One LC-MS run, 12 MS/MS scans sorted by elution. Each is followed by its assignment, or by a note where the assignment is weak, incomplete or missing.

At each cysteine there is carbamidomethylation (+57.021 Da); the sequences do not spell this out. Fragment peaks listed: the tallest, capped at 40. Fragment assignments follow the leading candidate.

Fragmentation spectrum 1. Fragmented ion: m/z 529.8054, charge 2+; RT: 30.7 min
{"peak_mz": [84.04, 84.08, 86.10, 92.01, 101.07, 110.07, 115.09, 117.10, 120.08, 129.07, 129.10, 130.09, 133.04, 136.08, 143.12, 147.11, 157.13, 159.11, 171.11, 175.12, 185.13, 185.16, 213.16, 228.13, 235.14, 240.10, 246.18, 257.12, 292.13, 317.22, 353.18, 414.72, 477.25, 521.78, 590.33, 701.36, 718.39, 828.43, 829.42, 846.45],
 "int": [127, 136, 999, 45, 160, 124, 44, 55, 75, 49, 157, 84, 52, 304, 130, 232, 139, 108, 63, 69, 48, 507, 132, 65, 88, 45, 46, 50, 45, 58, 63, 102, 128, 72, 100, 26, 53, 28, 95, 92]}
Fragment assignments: imm. Q-NH3 84.04; imm. K-NH3 84.08; imm. L/I 86.10; imm. Q 101.07; y1-H2O 129.10; y1-NH3 130.09; imm. C(cam) 133.04; int AV-CO 143.12; y1 147.11; int AV 171.11; a2 185.16; b2 213.16; int VQ 228.13; y2 246.18; int QQ 257.12; y3 317.22; y4 477.25; y5 590.33; y6-NH3 701.36; y6 718.39; y7-NH3 829.42; y7 846.45
Hits:
1. LVQQICAVK - 99%

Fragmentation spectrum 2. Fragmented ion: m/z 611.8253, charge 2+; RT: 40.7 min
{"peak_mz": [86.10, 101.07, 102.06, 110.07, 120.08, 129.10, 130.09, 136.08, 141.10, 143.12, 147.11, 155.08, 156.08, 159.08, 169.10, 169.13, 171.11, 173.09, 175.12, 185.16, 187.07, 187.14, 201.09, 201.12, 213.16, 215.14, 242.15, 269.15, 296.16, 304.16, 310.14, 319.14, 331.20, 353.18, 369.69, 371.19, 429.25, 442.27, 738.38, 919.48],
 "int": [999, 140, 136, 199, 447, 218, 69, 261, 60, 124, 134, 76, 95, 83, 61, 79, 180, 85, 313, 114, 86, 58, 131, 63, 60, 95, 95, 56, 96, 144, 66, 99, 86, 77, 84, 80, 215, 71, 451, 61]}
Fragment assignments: imm. L/I 86.10; a1 102.06; y1-H2O 129.10; y1-NH3 130.09; int LG-CO 143.12; y1 147.11; int LG 171.11; a2 173.09; b2 201.09; y2-NH3 201.12; int ALG 242.15; b3-H2O 296.16; int PPD 310.14; b4-H2O 353.18; y7++ 369.69; b4 371.19; y4 429.25; y7 738.38
Hits:
1. EALGLPPDPNAK via the M+1 peak - 75%
2. other - 25%

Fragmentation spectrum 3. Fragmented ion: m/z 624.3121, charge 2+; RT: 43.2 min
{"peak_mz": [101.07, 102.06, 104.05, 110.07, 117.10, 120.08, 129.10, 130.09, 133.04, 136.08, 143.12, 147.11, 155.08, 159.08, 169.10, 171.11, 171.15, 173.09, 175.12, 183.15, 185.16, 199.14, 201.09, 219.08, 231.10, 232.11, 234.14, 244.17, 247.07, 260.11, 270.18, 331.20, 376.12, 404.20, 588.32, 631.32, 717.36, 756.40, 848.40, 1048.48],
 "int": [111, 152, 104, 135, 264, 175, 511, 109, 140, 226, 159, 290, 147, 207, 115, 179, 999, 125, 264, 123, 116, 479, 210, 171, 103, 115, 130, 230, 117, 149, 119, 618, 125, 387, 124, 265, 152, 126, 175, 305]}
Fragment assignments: imm. E 102.06; imm. M 104.05; y1-H2O 129.10; y1-NH3 130.09; imm. C(cam) 133.04; y1 147.11; a2 171.15; b2 199.14; y2 244.17; b3 270.18; y3 404.20; y5 588.32; y6 717.36; y7 848.40; y9 1048.48
Hits:
1. VVAEMEAICPK via the M+1 peak - 99%

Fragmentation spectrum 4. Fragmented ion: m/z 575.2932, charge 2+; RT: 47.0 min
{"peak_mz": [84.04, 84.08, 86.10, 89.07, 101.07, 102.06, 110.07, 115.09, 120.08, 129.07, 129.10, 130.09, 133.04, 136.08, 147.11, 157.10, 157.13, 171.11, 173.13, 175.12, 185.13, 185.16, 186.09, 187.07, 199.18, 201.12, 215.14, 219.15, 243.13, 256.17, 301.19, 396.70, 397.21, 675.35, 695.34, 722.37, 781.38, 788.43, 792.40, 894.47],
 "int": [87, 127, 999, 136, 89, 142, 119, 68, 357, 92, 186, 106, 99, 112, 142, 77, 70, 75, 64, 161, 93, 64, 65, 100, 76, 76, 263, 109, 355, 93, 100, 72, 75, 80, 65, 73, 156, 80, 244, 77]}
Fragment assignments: imm. K-NH3 84.08; imm. L/I 86.10; y1-H2O 129.10; y1-NH3 130.09; a1 133.04; y1 147.11; y3 301.19; y6 675.35; y7 788.43
Hits:
1. CSIICTIGPK via the M+1 peak - 60%
2. other - 40%

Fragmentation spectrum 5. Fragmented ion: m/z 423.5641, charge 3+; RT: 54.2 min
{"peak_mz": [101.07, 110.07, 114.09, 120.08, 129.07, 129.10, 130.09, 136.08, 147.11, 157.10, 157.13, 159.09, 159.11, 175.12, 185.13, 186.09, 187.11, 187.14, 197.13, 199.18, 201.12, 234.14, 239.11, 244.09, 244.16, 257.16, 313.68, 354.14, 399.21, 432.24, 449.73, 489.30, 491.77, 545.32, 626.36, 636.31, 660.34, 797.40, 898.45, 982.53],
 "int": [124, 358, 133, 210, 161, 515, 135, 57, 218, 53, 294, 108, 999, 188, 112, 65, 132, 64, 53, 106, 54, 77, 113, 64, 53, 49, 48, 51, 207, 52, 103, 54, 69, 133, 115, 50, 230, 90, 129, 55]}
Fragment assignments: a2 101.07; imm. H 110.07; b2 129.07; y1-H2O 129.10; y1-NH3 130.09; y1 147.11; b3 186.09; y4-NH3++ 201.12; y2 234.14; int GDA 244.09; y6++ 313.68; y5 489.30; y10++ 491.77; y6 626.36; y10 982.53
Hits:
1. AGGVGDAIHAALSK via the M+2 peak - 90%

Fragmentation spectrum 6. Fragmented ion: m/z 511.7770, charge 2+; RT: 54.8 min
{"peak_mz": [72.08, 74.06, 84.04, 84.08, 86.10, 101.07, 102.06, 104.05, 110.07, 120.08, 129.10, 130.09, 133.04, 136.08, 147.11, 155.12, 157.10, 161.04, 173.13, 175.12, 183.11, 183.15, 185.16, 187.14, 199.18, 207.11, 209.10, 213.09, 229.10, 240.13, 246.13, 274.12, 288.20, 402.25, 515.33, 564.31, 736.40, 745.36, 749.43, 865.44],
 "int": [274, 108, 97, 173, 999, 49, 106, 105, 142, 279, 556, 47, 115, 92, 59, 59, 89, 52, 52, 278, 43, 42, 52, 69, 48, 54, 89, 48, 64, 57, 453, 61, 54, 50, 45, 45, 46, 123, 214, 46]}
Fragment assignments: imm. V 72.08; imm. T 74.06; imm. E-H2O 84.04; imm. L/I 86.10; imm. E 102.06; imm. F 120.08; a2 129.10; b2 157.10; y1 175.12; y2 288.20; y4 564.31; y6 736.40; y7 865.44
Hits:
1. GVETAFELR via the M+1 peak - 50%
2. other - 50%

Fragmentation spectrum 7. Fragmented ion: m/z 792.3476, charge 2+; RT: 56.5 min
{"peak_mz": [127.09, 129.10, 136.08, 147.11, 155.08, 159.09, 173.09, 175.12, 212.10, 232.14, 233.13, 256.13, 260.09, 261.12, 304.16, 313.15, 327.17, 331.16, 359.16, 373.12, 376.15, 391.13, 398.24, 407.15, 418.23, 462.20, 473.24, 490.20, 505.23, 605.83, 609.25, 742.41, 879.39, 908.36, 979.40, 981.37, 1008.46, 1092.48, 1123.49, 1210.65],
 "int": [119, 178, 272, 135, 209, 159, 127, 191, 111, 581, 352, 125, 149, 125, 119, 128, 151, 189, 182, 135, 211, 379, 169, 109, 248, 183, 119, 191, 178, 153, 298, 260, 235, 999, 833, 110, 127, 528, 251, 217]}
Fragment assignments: y1 175.12; y2 232.14; int APS 256.13; int GSD 260.09; int GSDV 359.16; b4-H2O 373.12; b4 391.13; a5 462.20; b5 490.20; y5 609.25; y8 908.36; y9 979.40; y10 1092.48
Hits:
1. MGSDVIAPSDMMDGR via the M+2 peak - 99%

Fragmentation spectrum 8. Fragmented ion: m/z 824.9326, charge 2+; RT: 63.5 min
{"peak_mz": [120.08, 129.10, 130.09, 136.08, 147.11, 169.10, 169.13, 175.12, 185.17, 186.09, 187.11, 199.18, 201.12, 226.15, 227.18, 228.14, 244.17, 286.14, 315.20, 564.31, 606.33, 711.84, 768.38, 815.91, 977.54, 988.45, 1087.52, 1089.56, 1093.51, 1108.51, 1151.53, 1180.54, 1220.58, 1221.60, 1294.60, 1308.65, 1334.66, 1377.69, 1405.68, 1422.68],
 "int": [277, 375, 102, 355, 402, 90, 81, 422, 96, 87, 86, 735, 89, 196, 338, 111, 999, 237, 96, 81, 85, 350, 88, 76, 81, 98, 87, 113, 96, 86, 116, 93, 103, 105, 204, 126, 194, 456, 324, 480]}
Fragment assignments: no assignments
Hits: no peptide assigned

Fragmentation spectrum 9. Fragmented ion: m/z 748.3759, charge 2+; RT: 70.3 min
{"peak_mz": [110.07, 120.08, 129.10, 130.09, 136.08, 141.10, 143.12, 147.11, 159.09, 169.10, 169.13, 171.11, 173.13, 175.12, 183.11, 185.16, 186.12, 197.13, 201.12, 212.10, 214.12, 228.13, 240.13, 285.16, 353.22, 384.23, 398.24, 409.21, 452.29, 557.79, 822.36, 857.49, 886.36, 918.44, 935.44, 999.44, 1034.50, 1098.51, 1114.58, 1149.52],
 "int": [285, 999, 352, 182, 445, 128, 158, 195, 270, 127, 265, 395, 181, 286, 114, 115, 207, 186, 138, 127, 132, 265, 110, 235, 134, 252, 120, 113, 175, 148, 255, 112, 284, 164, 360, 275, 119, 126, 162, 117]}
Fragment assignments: imm. F 120.08; y1-H2O 129.10; y1-NH3 130.09; y1 147.11; y2-H2O 186.12; y11++ 557.79; y9 918.44; y11 1114.58
Hits:
1. FSFPVEQSALDAGK - 55%
2. other - 45%

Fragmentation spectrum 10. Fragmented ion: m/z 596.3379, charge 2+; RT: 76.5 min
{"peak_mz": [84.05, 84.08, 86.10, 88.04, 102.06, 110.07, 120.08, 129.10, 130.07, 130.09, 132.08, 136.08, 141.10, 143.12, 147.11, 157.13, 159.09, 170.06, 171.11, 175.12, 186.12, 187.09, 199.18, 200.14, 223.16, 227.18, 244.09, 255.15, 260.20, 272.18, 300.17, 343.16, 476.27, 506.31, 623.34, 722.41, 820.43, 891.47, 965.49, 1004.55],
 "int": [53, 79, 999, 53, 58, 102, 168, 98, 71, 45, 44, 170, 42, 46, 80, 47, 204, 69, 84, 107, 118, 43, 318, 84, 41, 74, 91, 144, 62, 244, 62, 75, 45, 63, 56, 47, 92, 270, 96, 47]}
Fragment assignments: imm. E-H2O 84.05; imm. K-NH3 84.08; imm. L/I 86.10; imm. E 102.06; imm. F 120.08; y1-H2O 129.10; y1-NH3 130.09; y1 147.11; a2 199.18; b2 227.18; int NE 244.09; y2 260.20; int NEV 343.16; y4 476.27; y5 623.34; y6 722.41; y8 965.49
Hits:
1. LINEVFSELK - 90%

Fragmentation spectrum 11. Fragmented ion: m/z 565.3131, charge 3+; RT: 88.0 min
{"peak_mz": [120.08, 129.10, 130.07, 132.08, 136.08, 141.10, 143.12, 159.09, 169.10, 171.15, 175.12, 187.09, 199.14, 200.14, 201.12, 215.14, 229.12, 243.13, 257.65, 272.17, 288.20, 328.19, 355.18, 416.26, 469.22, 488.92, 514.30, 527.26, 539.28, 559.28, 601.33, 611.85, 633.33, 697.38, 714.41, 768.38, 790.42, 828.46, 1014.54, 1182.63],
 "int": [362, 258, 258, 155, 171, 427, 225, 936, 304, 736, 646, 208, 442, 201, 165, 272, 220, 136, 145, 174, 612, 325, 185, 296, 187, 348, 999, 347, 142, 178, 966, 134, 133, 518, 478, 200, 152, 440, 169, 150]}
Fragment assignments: no assignments
Hits: no confident match

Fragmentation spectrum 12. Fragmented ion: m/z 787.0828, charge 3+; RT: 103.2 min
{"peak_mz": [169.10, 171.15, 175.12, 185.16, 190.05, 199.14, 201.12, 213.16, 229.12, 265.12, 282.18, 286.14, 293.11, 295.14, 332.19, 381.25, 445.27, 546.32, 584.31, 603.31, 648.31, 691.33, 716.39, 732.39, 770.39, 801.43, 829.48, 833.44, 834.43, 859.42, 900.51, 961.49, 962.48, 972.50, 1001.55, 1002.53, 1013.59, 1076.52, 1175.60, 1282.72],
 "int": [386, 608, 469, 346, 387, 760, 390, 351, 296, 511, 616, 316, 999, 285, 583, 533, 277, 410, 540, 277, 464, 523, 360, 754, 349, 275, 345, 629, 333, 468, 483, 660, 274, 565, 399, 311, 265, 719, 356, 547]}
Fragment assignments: no assignments
Hits: none found

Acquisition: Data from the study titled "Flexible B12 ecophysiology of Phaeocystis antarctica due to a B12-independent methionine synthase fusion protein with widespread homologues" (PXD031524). Sample from Phaeocystis antarctica. The study examines how the Antarctic haptophyte Phaeocystis antarctica responds to a matrix of iron and vitamin B12 conditions, testing whether it requires B12. Cultures were analysed by label-free shotgun proteomics with proteogenomics, which detected a B12-independent methionine synthase fusion protein (MetE-fusion). Proteins were digested with trypsin. Instrument for these spectra: Q Exactive.